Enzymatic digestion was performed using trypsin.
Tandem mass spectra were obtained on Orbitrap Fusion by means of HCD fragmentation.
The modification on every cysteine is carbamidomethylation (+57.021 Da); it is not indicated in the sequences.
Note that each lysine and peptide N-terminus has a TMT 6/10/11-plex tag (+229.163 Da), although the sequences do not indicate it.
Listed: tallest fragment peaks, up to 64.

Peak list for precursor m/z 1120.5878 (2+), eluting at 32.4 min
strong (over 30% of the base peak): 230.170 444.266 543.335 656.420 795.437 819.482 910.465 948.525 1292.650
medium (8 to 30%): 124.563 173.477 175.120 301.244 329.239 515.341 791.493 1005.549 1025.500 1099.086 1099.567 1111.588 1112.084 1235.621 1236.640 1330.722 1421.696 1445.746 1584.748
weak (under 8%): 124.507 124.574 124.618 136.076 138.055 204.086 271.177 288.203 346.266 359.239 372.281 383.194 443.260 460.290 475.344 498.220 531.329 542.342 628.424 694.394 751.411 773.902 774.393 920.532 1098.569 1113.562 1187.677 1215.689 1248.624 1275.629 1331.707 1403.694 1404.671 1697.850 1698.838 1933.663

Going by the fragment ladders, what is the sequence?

With m/z 1120.5878 and charge 2+, the precursor has a neutral mass of 2239.161 Da.

y series, read from the C-terminus, starting from water plus a proton (19.018):
y1 175.120: +156.102 = R
y2 288.203: +113.083 = L/I
y3 359.239: +71.036 = A
y4 460.290: +101.051 = T
y5 531.329: +71.039 = A
y6 694.394: +163.065 = Y
y7 795.437: +101.043 = T
y8 910.465: +115.028 = D
y9 1025.500: +115.035 = D
y11 1235.621: +210.121 = a gap (could be L/I + P, in either order)
y12 1292.650: +57.029 = G
y13 1421.696: +129.046 = E
y14 1584.748: +163.052 = Y
y15 1697.850: +113.102 = L/I
Subtract the last y ion from the whole peptide (MH+): 542.32 = a gap, left open

b series | from N-terminus | start H+ (1.007):
b1 329.239: +328.232 = V with the terminal +229.16
b2 444.266: +115.027 = D
b3 543.335: +99.069 = V
b4 656.420: +113.085 = L/I
b5 819.482: +163.062 = Y
b6 948.525: +129.043 = E
b7 1005.549: +57.024 = G
b9 1215.689: +210.140 = a gap (could be L/I + P, in either order)
b10 1330.722: +115.033 = D
b11 1445.746: +115.024 = D

What the steps support is VDVLYEG[gap 210.140]DDTYATALR; they leave the rest open. I and L are not distinguished.

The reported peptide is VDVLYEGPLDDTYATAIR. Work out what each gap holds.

- PL: calculated 210.137, observed 210.140
Peptide mass: 2239.158 Da (calculated).

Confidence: firm, 99%
Identified fragments:
- immonium Y, 136.08
- y1, 175.12
- cleaved tag, 230.17
- y2-NH3, 271.18
- y2, 288.20
- a1, 301.24
- b1, 329.24
- y3, 359.24
- int. GPLD, 383.19
- y4-NH3, 443.26
- b2, 444.27
- y4, 460.29
- a3, 515.34
- y5, 531.33
- b3, 543.34
- a4, 628.42
- b4, 656.42
- y6, 694.39
- a5, 791.49
- y7, 795.44
- b5, 819.48
- y8, 910.47
- a6, 920.53
- b6, 948.53
- b7, 1005.55
- y9, 1025.50
- prec-H2O^2, 1111.59
- prec-NH3^2, 1112.08
- b9, 1215.69
- y11, 1235.62
- y12-NH3, 1275.63
- y12, 1292.65
- b10, 1330.72
- y13-H2O, 1403.69
- y13-NH3, 1404.67
- y13, 1421.70
- b11, 1445.75
- y14, 1584.75
- y15, 1697.85